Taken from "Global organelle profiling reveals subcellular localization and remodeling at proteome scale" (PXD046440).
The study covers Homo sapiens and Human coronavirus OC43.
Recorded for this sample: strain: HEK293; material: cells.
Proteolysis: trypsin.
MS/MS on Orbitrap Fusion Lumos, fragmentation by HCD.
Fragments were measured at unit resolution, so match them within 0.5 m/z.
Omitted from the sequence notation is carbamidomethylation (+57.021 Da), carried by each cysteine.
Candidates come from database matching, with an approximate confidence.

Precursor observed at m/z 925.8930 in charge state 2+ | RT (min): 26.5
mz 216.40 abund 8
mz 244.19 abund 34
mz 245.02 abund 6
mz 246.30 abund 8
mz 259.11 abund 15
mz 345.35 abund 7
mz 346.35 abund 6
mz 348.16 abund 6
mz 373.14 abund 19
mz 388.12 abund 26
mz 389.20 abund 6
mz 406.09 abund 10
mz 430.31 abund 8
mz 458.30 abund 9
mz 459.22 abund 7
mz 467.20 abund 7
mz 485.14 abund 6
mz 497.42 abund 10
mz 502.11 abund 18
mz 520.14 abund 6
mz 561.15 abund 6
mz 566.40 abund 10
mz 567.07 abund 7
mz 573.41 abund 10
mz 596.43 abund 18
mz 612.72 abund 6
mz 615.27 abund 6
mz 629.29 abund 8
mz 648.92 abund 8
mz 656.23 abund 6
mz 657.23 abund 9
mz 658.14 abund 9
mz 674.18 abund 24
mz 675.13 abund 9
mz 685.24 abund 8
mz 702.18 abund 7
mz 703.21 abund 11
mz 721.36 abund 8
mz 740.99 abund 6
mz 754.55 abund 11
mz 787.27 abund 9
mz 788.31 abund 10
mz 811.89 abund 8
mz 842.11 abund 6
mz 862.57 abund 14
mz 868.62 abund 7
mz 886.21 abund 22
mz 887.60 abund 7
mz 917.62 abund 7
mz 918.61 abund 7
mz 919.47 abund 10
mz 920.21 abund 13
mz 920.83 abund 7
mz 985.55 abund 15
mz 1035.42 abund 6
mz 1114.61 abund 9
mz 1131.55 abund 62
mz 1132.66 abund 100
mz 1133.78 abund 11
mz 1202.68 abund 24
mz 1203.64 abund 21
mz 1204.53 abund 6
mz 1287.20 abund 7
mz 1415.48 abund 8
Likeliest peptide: NEEEM[Oxidation]APDGCEDIVVK [0.99]
Calculated mass: 1849.7710 Da
Backbone bonds with an ion: 11 of 15
Source protein: Microtubule-associated protein 9 (MAP9, Q49MG5)
Peaks accounted for:
* 244.19 = b(2)
* 246.30 = y(2)
* 345.35 = y(3)
* 373.14 = b(3)
* 458.30 = y(4)
* 485.14 = b(4)-NH3
* 502.11 = b(4)
* 566.40 = y(10)++
* 573.41 = y(5)
* 703.21 = b(6)-NH3
* 862.57 = y(7)
* 919.47 = y(8)
* 1114.61 = y(10)-NH3
* 1131.55 = y(10)
* 1202.68 = y(11)
* 1203.64 = y(11) isotope